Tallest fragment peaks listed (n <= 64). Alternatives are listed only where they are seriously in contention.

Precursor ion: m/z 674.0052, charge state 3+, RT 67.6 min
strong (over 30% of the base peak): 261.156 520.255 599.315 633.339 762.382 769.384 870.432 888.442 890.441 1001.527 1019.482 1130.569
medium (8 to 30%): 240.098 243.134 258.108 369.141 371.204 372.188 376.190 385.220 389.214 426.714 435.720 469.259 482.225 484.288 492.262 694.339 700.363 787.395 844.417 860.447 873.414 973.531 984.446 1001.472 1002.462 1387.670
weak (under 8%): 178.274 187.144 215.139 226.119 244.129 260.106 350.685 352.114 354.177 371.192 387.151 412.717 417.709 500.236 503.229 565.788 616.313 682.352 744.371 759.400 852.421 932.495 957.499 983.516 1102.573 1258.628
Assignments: {"internal-TI-CO": 187.144, "internal-TI": 215.139, "internal-EQ-H2O": 240.098, "internal-IE": 243.134, "y2-NH3": 244.129, "internal-EQ": 258.108, "internal-MQ": 260.106, "y2": 261.156, "b6^2": 350.685, "internal-EQE-H2O": 369.141, "internal-IEQ": 371.192, "y3-H2O": 371.204, "y3-NH3": 372.188, "b3": 385.220, "internal-EQE": 387.151, "y3": 389.214, "b8-H2O^2": 435.720, "b4": 484.288, "b9-H2O^2": 492.262, "internal-IEQE": 500.236, "y4-NH3": 503.229, "y4": 520.255, "b10^2": 565.788, "b5": 599.315, "y5-NH3": 616.313, "y5": 633.339, "b6-H2O": 682.352, "b12^2": 694.339, "b6": 700.363, "y6-H2O": 744.371, "a7": 759.400, "y6": 762.382, "b7-H2O": 769.384, "b7": 787.395, "a8": 860.447, "b8-H2O": 870.432, "y7-NH3": 873.414, "b8": 888.442, "y7": 890.441, "a9": 973.531, "b9-H2O": 983.516, "y8-H2O": 1001.472, "b9": 1001.527, "y8-NH3": 1002.462, "y8": 1019.482, "a10": 1102.573, "b10": 1130.569, "b11": 1258.628, "b12": 1387.670}
Leading candidate: RLDVDTSTIEQELMQNK, probability 0.99
Modifications: none
Calculated monoisotopic mass: 2018.9943 Da
Share of listed intensity explained: 89%
Bond coverage: 13 of 16
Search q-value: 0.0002
From protein: DNA replication licensing factor MCM4 (MCM4, P30665)
Protein's organism: Saccharomyces cerevisiae
Stretches of unproven order: R1-D3, N16-K17

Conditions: The sample comes from Saccharomyces cerevisiae. Sample conditions: run type: fraction series; material: purified MCM2-7 double hexamer-Sld3/Sld7 protein complex; treatment: BS3 crosslinking; dose: 5 mM BS3; extract: tryptic peptides, size exclusion enriched crosslinked peptides; fraction: SEC fraction 10. Cleavage enzyme: trypsin. Measured on Orbitrap Fusion Lumos.